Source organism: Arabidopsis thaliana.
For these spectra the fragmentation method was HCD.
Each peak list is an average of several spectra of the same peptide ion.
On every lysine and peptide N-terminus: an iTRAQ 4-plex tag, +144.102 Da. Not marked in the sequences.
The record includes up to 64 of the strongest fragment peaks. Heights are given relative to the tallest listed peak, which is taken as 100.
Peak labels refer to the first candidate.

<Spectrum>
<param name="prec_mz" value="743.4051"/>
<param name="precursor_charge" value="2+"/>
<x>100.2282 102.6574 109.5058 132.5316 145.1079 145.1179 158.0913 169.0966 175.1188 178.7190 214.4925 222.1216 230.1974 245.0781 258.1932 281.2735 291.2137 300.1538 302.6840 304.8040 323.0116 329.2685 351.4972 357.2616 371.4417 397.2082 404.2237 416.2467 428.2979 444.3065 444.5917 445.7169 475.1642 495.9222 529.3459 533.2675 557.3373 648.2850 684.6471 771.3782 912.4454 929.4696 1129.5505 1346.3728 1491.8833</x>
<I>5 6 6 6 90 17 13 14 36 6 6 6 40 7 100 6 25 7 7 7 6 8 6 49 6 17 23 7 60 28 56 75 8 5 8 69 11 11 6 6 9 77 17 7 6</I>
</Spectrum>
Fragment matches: b1+ = 258.1932 | whole tag = 145.1079 | y8+ = 929.4696 | y4+ = 533.2675 | b3+ = 428.2979 | b2+ = 357.2616 | a1+ = 230.1974 | y1+ = 175.1188 | y3+ = 404.2237 | y10+ = 1129.5505 | int VAEP = 397.2082 | int PA = 169.0966 | y1-NH3+ = 158.0913 | b4+ = 557.3373 | y8-NH3+ = 912.4454 | a4+ = 529.3459 | a2+ = 329.2685 | int DE = 245.0781 | int VAE = 300.1538
Peptide: LVAEPAIDEQTR
ID confidence: 0.99
Lower-ranked matches: n/a
Monoisotopic mass: 1484.7957 Da; Explained intensity: 66%; From protein: Exportin-2 (CAS, Q9ZPY7); Protein positions: 49-60; Species: Arabidopsis thaliana; Residues the ladder does not order: P5-D8, Q10-T11